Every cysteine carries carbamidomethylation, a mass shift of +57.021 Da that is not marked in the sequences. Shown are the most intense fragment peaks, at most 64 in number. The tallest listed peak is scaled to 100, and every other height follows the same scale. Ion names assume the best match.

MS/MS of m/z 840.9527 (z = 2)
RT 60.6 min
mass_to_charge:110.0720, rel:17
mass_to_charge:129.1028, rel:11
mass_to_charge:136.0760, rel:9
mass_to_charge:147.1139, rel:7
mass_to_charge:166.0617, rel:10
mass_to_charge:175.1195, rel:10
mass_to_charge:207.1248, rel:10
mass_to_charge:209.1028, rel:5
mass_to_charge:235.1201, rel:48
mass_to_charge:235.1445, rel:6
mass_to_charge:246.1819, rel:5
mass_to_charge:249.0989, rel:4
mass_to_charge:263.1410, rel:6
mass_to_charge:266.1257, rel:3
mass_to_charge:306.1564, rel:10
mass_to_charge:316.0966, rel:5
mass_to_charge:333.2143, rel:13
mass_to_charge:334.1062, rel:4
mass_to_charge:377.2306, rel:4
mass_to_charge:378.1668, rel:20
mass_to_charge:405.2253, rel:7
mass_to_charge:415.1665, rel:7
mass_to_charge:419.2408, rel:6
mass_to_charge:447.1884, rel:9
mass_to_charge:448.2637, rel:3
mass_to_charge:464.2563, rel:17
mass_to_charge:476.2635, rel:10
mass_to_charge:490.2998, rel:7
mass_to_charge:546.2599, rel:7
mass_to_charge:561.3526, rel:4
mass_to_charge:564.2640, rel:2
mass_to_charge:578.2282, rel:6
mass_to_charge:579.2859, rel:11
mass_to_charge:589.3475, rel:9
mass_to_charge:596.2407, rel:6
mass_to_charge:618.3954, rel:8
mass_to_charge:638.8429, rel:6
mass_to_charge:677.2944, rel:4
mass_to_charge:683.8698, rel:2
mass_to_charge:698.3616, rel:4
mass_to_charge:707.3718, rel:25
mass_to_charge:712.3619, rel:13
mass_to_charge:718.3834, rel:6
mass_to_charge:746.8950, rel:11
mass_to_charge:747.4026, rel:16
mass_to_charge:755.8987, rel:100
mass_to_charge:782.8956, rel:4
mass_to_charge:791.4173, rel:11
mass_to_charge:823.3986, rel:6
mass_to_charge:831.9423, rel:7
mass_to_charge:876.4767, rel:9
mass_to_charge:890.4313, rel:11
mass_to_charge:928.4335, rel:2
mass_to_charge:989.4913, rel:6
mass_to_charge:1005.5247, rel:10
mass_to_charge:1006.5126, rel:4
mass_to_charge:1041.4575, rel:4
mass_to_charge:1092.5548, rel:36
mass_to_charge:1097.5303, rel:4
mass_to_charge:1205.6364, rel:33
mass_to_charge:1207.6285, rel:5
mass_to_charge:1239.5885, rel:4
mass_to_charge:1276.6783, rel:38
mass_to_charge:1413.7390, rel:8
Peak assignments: 755.8987 = y13++, 235.1201 = internal-PH, 1276.6783 = y11, 1092.5548 = y9, 1205.6364 = y10, 707.3718 = y12++, 110.0720 = immonium H, 747.4026 = y13-H2O++ 13C, 746.8950 = y13-H2O++, 791.4173 = y14++, 306.1564 = internal-APH, 207.1248 = internal-PH-CO, 1005.5247 = y8, 175.1195 = y1, 476.2635 = b5, 589.3475 = b6, 876.4767 = y7, 1413.7390 = y12, 618.3954 = y5, 831.9423 = p-H2O++, 405.2253 = b4, 490.2998 = y4, 419.2408 = internal-PHAL, 638.8429 = y11++, 209.1028 = internal-HA, 561.3526 = a6, 377.2306 = a4, 698.3616 = y12-H2O++
Top candidate: VAPHALSEEEKTTLR
Assignment confidence: 99%
Precursor neutral mass: 1679.891 Da

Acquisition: In terms of species, the sample is from Homo sapiens. The proteins had been digested by trypsin. How were the ions fragmented? By HCD.